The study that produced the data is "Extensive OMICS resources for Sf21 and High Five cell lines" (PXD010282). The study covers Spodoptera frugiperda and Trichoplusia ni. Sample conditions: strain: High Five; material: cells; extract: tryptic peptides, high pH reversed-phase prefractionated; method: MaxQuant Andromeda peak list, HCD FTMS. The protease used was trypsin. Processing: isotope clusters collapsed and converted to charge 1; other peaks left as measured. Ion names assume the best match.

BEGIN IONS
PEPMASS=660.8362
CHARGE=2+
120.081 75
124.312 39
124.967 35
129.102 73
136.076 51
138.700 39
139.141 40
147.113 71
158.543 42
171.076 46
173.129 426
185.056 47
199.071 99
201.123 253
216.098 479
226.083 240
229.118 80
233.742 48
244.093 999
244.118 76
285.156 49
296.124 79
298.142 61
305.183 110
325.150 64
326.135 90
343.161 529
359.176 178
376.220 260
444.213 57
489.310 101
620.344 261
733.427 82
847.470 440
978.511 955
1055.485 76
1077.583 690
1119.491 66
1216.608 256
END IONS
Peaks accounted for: 244.093 -> b(2) | 978.511 -> y(9) | 1077.583 -> y(10) | 343.161 -> b(3) | 216.098 -> a(2) | 847.470 -> y(8) | 620.344 -> y(6) | 376.220 -> y(4) | 201.123 -> y(2)-NH3 | 226.083 -> b(2)-H2O | 359.176 -> MNL internal | 305.183 -> y(3) | 326.135 -> b(3)-NH3 | 733.427 -> y(7) | 229.118 -> EV internal | 129.102 -> y(1)-H2O | 147.113 -> y(1) | 325.150 -> b(3)-H2O
Candidate peptides:
1) NEVMNLMIASAK	confident, 99%
Modifications: none
Chemical formula: C55H97N15O18S2
Precursor mass error: +0.1 ppm
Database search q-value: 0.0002
Protein match: Uncharacterized protein LOC113505506 (LOC113505506, A0A7E5WTC1)
Stretches of unproven order: N1-E2, M7-I8, S10-A11